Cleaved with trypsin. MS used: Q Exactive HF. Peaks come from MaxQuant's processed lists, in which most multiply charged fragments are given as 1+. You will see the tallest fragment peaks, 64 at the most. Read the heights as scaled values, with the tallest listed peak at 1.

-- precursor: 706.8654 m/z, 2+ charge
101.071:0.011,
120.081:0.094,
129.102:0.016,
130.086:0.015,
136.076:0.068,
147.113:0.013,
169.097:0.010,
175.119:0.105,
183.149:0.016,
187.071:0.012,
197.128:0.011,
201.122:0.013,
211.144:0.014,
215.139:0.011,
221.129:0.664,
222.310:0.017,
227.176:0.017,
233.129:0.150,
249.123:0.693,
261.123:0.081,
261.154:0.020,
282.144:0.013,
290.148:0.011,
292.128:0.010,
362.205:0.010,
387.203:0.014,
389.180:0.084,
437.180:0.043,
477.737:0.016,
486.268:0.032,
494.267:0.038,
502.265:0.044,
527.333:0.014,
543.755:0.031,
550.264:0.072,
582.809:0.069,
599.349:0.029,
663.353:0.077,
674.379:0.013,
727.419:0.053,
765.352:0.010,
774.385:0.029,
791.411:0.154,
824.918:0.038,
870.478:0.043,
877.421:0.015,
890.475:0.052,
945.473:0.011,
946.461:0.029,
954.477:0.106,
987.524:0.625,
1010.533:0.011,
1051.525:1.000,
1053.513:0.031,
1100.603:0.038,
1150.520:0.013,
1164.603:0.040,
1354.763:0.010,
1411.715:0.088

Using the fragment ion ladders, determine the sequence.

Taking the precursor at m/z 706.8654 with its charge of 2+, we get a neutral mass of 1411.716 Da.

y fragments, read from the C-terminus, starting with one water and one proton (19.018):
y1 175.119: +156.101 = R
y2 290.148: +115.029 = D
y3 437.180: +147.032 = M(+15.99)
y4 550.264: +113.084 = L/I
y5 663.353: +113.089 = L/I
y6 791.411: +128.058 = Q
y7 954.477: +163.066 = Y
y8 1051.525: +97.048 = P
y9 1164.603: +113.078 = L/I
Delta (MH+ - last y): 248.12 = a gap, perhaps F + T

Start at 1.007 (a proton) and follow the b series from the N-terminus:
b2 249.123: +248.116 = a gap, perhaps F + T
b3 362.205: +113.082 = L/I

The steps fix <248.116>LPYQLLM[+15.9949]DR, where a mass stands for residues that they leave open. Mass does not tell L from I, so L stands for either.

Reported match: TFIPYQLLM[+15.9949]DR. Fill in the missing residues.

The gap of 248.116 is TF, calculated 248.116.
Peptide mass: 1411.717 Da (calculated).

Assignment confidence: 99%
Interpreted peaks: Imm-Q (101.071); Imm-F (120.081); Imm-Y (136.076); y1 (175.119); internal IP-CO (183.149); internal IP (211.144); a2 (221.129); internal LL (227.176); internal PY-CO (233.129); b2 (249.123); internal PY (261.123); y2 (290.148); internal YQ (292.128); b3 (362.205); y6-H2O²⁺ (387.203); internal PYQ (389.180); y3 (437.180); y7²⁺ (477.737); y4-CH4SO (486.268); internal IPYQ (502.265); y4 (550.264); y9²⁺ (582.809); y5-CH4SO (599.349); y5 (663.353); y6-NH3 (774.385); y6 (791.411); y7-CH4SO (890.475); y7 (954.477); y8-CH4SO (987.524); y8 (1051.525); y9-CH4SO (1100.603); y9 (1164.603)